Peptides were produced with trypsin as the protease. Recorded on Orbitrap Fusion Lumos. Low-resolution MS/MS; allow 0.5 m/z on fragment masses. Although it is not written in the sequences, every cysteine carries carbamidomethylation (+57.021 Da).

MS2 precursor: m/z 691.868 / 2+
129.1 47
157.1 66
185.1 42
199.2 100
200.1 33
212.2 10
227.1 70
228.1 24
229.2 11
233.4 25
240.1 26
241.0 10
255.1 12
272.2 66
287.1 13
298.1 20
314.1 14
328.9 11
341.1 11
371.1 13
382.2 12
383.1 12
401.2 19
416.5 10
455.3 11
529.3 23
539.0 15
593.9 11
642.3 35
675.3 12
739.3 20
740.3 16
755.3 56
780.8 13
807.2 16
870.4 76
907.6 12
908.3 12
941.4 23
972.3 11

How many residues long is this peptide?
Length: 12 residues.

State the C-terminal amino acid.
The residue is arginine (R).

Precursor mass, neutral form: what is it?
A neutral mass of 1381.721 Da follows from (m/z − 1.00728) × 2.

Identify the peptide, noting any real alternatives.
AIEQADLLQEPR
Reliability: 99%

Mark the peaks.
870.4 -> y7, 157.1 -> a2, 272.2 -> y2, 755.3 -> y6, 185.1 -> b2, 642.3 -> y5, 529.3 -> y4, 941.4 -> y8, 401.2 -> y3, 314.1 -> b3, 255.1 -> y2-NH3, 383.1 -> y3-H2O